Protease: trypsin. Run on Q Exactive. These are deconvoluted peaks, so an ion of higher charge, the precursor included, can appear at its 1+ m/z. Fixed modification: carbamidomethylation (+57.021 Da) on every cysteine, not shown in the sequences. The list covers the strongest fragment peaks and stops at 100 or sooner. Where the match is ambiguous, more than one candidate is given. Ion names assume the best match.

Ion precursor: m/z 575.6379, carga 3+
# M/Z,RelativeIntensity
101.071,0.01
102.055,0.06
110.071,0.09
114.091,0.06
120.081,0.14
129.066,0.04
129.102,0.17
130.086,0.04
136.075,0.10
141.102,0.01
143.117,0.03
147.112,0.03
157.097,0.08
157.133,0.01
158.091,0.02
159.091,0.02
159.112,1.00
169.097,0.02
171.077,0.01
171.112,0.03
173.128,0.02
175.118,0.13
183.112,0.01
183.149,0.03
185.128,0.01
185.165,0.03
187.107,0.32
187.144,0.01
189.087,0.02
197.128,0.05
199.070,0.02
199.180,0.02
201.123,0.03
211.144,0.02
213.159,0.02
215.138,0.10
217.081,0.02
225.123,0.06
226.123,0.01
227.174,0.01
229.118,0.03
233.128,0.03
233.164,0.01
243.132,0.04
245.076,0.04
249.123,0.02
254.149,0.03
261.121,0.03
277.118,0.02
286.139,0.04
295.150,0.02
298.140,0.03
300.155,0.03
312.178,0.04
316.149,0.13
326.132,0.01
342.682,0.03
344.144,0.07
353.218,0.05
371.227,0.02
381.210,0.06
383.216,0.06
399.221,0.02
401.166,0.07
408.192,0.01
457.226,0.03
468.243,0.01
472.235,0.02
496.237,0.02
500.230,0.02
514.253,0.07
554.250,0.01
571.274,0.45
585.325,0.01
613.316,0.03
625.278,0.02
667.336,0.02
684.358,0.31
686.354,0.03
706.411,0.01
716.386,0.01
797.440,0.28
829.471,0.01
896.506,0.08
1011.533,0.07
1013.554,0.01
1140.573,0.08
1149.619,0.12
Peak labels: 175.118 is y1; 312.178 is y2; 383.216 is y3; 514.253 is y4; 571.274 is y5; 286.139 is y5 2+; 684.358 is y6; 342.682 is y6 2+; 797.440 is y7; 399.221 is y7 2+; 896.506 is y8; 1011.533 is y9; 1140.573 is y10; 187.107 is b2; 316.149 is b3; 585.325 is b6; 158.091 is y1-NH3; 295.150 is y2-NH3; 554.250 is y5-NH3; 667.336 is y6-NH3; 169.097 is b2-H2O; 298.140 is b3-H2O; 468.243 is b5-H2O; 159.112 is a2; 129.102 is internal-GV-CO; 143.117 is internal-LG-CO; 157.097 is internal-GV; 171.112 is internal-LG; 185.165 is internal-VI-CO; 199.180 is internal-II-CO; 201.123 is internal-VE-CO; 213.159 is internal-VI; 215.138 is internal-EL-CO; 217.081 is internal-ED-CO; 225.123 is internal-EL-H2O; 227.174 is internal-II; 229.118 is internal-VE; 243.132 is internal-EL; 245.076 is internal-ED; 300.155 is internal-ELG; 326.132 is internal-VED-H2O; 344.144 is internal-VED; 401.166 is internal-GVED; 457.226 is internal-EDVI; 102.055 is Imm-E; 110.071 is Imm-H
Call: SVELGVEDVIIGMAHR (confidence 99%)
Modified residues: none
Molecular formula: C74H125N21O24S
Theoretical neutral mass: 1723.8927 Da
Error: -0.5 ppm
Bonds covered: 12 of 15
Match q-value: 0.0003
Protein match: 2-oxoglutarate dehydrogenase, mitochondrial (DASC09_060480, A0AAV5QVJ2)
Residues: 286-301
Measured neutral mass: 1723.892 Da
Order not shown by the fragments: S1-V2, L4-V6